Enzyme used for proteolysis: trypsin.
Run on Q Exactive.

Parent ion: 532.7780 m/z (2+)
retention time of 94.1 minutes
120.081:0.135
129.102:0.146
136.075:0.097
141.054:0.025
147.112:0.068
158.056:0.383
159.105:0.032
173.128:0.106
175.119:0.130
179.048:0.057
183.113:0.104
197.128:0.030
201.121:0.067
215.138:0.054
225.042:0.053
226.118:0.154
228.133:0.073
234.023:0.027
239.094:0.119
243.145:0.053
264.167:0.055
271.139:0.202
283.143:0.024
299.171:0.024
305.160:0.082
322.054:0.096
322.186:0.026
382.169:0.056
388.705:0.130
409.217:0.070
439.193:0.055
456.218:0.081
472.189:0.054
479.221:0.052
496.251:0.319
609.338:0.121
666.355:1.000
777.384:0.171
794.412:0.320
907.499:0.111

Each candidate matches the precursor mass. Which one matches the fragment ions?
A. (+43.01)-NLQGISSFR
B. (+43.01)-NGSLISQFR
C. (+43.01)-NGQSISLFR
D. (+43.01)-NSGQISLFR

Option A, (+43.01)-NLQGISSFR.

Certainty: very likely
Matched peaks: y1 at 175.119; y2 at 322.186; y3 at 409.217; y4 at 496.251; y5 at 609.338; y6 at 666.355; y7 at 794.412; y8 at 907.499; b1 at 158.056; b2 at 271.139; b4 at 456.218; y2-NH3 at 305.160; y4-NH3 at 479.221; y7-NH3 at 777.384; y7-H2O^2 at 388.705; b3-NH3 at 382.169; b4-NH3 at 439.193; a2 at 243.145; IS-CO internal at 173.128; IS-H2O internal at 183.113; IS internal at 201.121; LQG internal at 299.171; F immonium at 120.081